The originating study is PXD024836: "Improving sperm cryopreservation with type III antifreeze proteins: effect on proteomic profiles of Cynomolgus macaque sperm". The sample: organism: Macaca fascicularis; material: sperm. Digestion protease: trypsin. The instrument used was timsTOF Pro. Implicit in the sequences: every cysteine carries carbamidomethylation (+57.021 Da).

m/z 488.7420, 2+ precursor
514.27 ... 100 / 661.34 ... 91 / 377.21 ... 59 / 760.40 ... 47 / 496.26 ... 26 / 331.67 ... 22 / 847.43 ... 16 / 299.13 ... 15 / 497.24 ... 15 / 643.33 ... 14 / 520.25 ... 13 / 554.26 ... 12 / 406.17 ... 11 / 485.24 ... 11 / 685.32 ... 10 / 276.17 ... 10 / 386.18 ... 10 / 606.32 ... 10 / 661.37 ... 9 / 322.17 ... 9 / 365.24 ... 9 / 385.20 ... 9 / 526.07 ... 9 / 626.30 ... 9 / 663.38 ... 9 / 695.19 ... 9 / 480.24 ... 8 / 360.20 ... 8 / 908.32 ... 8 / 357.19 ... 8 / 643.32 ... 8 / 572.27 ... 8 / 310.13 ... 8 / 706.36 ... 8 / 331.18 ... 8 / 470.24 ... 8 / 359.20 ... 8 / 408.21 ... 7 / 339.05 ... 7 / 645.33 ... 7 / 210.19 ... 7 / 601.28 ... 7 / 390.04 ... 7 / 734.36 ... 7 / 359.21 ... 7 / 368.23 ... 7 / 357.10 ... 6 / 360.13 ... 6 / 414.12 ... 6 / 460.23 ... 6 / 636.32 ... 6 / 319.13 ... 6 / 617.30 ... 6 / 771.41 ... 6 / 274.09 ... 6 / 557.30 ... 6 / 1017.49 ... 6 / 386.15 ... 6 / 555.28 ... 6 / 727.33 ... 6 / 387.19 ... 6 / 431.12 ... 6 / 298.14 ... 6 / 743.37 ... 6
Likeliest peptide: ESVFHTTR
Conf.: 99%
Mods: none; Calculated mass: 975.4774 Da; Mass error: -8.1 ppm; Matched intensity: 54%; Neutral mass: 975.469 Da; Peptide ends: one end was not made by the enzyme
Marked peaks:
514.27 y4
661.34 y5
377.21 y3
760.40 y6
496.26 y4-H2O
847.43 y7
497.24 y4-NH3
643.33 y5-H2O
485.24 int VFHT
276.17 y2
386.18 int FHT
322.17 y5-H2O²⁺
480.24 parent-NH3²⁺
331.18 y5²⁺
359.20 y3-H2O
298.14 b3-H2O
743.37 y6-NH3